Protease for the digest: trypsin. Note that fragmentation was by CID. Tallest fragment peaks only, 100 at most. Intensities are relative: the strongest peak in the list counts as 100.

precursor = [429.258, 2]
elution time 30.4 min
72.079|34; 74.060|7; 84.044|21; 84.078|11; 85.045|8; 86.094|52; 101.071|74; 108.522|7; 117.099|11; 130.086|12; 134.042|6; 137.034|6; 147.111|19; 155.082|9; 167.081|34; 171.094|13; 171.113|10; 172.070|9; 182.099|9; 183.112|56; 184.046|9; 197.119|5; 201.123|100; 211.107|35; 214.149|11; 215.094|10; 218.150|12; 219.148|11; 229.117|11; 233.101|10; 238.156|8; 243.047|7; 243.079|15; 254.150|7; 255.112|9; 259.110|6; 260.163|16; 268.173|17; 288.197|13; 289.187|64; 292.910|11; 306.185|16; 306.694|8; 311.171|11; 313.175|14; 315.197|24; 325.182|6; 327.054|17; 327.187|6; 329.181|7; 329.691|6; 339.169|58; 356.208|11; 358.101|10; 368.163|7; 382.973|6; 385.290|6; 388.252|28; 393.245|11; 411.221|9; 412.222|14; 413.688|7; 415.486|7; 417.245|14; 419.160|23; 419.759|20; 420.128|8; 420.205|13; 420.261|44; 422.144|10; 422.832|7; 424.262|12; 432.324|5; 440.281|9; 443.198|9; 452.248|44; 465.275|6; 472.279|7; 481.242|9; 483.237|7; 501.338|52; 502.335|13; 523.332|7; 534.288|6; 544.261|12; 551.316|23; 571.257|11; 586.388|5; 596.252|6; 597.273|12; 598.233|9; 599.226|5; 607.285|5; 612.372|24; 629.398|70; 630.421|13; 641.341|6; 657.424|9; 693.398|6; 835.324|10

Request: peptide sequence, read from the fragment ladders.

Precursor neutral mass is 856.501 Da (m/z 429.258, charge state 2+).

The y ladder begins at 19.018 (water plus a proton) and is read from the C-terminus:
y1 147.111: +128.093 = K
y2 218.150: +71.039 = A
y3 289.187: +71.037 = A
y4 388.252: +99.065 = V
y5 501.338: +113.086 = L/I
y6 629.398: +128.060 = Q
From the final y ion to the full peptide (MH+): 228.11 = a gap that fits D + L/I, or E + V, or M + P (order open)

Sequence with mass gaps: {228.11}QLVAAK. L = Leu or Ile.

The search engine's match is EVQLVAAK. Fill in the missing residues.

The gap of 228.11 is EV, calculated 228.111.
The peptide's calculated mass is 856.502 Da.

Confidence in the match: confident
Matched peaks: 147.11 = y1, 218.15 = y2, 289.19 = y3, 388.25 = y4, 501.34 = y5, 629.40 = y6, 315.20 = y6++, 229.12 = b2, 130.09 = y1-NH3, 612.37 = y6-NH3, 306.69 = y6-NH3++, 211.11 = b2-H2O, 339.17 = b3-H2O, 452.25 = b4-H2O, 551.32 = b5-H2O, 693.40 = b7-H2O, 201.12 = a2, 329.18 = a3, 420.26 = precursor-H2O++, 171.11 = int VA, 72.08 = imm V, 84.04 = imm E-H2O, 86.09 = imm L/I, 101.07 = imm Q